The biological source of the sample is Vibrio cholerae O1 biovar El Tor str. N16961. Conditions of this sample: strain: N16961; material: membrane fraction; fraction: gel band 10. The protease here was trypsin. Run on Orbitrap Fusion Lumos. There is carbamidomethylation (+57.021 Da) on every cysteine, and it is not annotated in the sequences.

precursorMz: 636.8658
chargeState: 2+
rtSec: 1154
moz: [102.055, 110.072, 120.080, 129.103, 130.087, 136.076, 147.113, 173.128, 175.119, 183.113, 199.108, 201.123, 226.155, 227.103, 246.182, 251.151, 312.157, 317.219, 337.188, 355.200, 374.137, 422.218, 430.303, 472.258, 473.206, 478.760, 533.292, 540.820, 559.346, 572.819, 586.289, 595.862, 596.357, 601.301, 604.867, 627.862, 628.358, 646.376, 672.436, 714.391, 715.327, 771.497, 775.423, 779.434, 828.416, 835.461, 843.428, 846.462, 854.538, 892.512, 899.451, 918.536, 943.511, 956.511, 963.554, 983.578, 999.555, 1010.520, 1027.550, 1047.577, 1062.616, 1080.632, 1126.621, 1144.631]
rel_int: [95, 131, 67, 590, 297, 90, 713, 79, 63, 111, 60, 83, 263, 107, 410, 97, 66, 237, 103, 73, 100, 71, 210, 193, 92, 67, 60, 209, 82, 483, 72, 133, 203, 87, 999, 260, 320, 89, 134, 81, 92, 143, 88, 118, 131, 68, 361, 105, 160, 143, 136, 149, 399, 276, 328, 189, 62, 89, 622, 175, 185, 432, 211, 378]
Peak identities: 147.113 y1 +K; 246.182 y2 +V; 317.219 y3 +A; 430.303 y4 +L; 559.346 y5 +E; 672.436 y6 +L; 771.497 y7 +V; 918.536 y8 +M[+15.9949]; 1047.577 y9 +E; 1144.631 y10 +P; 572.819 y10^2+; 226.155 b2 +KP; 355.200 b3 +E; 601.301 b5 +M[+15.9949]V; 714.391 b6 +L; 843.428 b7 +E; 422.218 b7^2+; 956.511 b8 +L; 478.760 b8^2+; 1027.550 b9 +A; 1126.621 b10 +V; 129.103 y1-18; 130.087 y1-17; 854.538 y8-64; 983.578 y9-64; 1080.632 y10-64; 540.820 y10-64^2+; 337.188 b3-18; 779.434 b7-64; 892.512 b8-64; 963.554 b9-64; 1010.520 b9-17; 1062.616 b10-64; 999.555 a9; 604.867 p-64^2+; 627.862 p-18^2+; 628.358 p-17^2+; 199.108 internal PE-28; 227.103 internal PE; 374.137 internal PEM[+15.9949]; 473.206 internal PEM[+15.9949]V; 586.289 internal PEM[+15.9949]VL; 102.055 immonium E
Candidate sequences:
#1 KPEM[+15.9949]VLELAVK | almost certain, 99%
Elemental formula: C57H101N13O17S
Theoretical neutral mass: 1271.7159 Da
Share of listed intensity explained: 80%
Bonds covered: 10 of 10
Protein: Large ribosomal subunit protein uL13 (rplM, Q9KUF1)
Position in protein: 96-106
Precursor neutral mass: 1271.717 Da
Stretches of unproven order: none